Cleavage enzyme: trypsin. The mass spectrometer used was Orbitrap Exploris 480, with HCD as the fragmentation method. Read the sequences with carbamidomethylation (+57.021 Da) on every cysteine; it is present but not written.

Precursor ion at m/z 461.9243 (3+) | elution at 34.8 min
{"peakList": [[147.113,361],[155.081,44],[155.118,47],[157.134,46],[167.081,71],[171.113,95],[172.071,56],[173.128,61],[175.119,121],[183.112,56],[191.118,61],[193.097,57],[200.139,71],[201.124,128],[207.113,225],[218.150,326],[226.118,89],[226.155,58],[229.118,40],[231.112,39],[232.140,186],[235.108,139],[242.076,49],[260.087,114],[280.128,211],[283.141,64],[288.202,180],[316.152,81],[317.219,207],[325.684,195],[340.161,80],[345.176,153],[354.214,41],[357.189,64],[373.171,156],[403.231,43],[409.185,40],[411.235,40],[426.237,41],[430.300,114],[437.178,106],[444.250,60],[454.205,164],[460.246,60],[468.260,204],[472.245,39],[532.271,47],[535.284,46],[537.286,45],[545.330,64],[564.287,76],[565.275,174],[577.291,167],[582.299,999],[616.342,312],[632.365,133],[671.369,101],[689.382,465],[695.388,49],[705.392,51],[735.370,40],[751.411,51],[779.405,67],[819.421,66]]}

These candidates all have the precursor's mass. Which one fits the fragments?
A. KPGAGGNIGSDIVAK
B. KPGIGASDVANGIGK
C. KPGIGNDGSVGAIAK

Option A, KPGAGGNIGSDIVAK. b and y ion matches: 13 for A, 3 for B and 3 for C.

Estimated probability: 99%
Interpreted peaks: 147.11 y1+ | 155.08 internal PG | 171.11 internal IG | 172.07 internal GN | 200.14 y2-H2O+ | 201.12 y2-NH3+ | 218.15 y2+ | 226.12 b6-NH3++ | 226.16 b2+ | 229.12 internal DI | 242.08 internal GSD-H2O | 260.09 internal GSD | 283.14 b7-NH3++ | 316.15 internal SDI | 317.22 y3+ | 340.16 internal PGAGG | 354.21 b4+ | 373.17 internal IGSD | 411.24 b5+ | 430.30 y4+ | 454.21 internal PGAGGN | 468.26 b6+ | 545.33 y5+ | 564.29 b7-H2O+ | 565.28 b7-NH3+ | 582.30 b7+ | 632.37 y6+ | 671.37 y7-H2O+ | 689.38 y7+ | 695.39 b8+